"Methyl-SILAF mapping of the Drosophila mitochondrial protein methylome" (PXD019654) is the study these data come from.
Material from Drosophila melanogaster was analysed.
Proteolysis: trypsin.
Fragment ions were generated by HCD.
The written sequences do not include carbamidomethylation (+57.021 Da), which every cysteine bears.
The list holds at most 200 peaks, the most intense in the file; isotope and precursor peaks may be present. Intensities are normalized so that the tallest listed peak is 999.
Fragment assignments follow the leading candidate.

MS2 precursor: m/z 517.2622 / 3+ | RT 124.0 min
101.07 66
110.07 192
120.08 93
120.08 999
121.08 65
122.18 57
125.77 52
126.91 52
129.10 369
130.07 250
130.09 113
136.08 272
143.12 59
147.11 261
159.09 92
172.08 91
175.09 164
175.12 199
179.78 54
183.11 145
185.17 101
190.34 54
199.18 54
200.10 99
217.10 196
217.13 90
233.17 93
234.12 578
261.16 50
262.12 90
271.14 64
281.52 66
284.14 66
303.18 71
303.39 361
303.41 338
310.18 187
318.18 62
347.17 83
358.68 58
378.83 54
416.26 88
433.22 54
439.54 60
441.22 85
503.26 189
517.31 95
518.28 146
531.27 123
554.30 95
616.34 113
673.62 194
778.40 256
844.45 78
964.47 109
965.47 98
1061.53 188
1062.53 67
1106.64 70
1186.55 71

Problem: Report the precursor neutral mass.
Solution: Taking the proton mass 1.00728 off the m/z and then multiplying by 3 gives 1548.765 Da.

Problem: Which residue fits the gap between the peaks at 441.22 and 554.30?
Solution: That is a gap of 113.08, so it matches leucine or isoleucine (L/I) (residue mass 113.08).

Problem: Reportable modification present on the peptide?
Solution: No modifications to list.

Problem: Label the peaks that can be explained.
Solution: [(110.07, "imm(H)"), (120.08, "imm(F)"), (121.08, "imm(F) iso1"), (129.10, "y_1-H2O"), (130.09, "y_1-NH3"), (136.08, "imm(Y)"), (147.11, "y_1"), (159.09, "imm(W)"), (233.17, "internal FL-CO"), (234.12, "a_2"), (261.16, "internal FL"), (262.12, "b_2"), (284.14, "internal PW"), (310.18, "y_2"), (441.22, "y_3"), (531.27, "y_8(2+)"), (554.30, "y_4"), (778.40, "y_6"), (964.47, "y_7"), (965.47, "y_7 iso1"), (1061.53, "y_8"), (1062.53, "y_8 iso1")]

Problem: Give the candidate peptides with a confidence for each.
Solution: NFLNPWSHIMYK, 0.99